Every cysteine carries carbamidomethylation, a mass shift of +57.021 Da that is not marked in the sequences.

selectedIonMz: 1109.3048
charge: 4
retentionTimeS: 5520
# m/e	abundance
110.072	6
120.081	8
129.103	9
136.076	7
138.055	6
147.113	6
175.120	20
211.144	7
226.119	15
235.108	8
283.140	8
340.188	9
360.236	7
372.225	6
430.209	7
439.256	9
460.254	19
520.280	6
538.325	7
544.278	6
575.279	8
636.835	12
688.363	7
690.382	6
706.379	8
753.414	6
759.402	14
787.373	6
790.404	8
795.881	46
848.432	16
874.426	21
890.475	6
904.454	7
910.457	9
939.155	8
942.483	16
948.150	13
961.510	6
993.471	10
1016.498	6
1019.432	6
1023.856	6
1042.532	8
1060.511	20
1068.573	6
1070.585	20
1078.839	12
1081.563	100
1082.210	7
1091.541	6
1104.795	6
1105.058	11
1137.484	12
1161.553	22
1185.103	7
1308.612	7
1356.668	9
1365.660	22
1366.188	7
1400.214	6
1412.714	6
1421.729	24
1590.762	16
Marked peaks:
175.120	y1
460.254	y4
575.279	y5
688.363	y6
759.402	y7
874.426	y8
1060.511	y9
1161.553	y10
1308.612	y11
1365.660	y12
1590.762	y14
795.881	y14(2+)
1366.188	b24(2+)
1023.856	b27(3+)
787.373	y14-NH3(2+)
1104.795	prec-H2O(4+)
1105.058	prec-NH3(4+)
283.140	internal PQG
430.209	internal PQGF
110.072	imm H
120.081	imm F
136.076	imm Y
Best hit: [+42.0106]-LGEVVNTHGPVEPDKDNIRQEPYTLPQGFTWDALDLGDR
Conf.: 90%
Alternatives: none found
Mods: acetylation on the N-terminus
Monoisotopic mass: 4433.1564 Da
Source protein: Glycylpeptide N-tetradecanoyltransferase 1 (NMT1, P30419)
Observed mass: 4433.190 Da
Order taken from the database: L1-T24, P26-Q27, L36-D38

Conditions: The sample was prepared from Homo sapiens. Conditions of this sample: material: bladder tissue; method: LC-MS/MS, Q Exactive HF. Peptides were produced with trypsin as the protease. How were the ions fragmented? By HCD.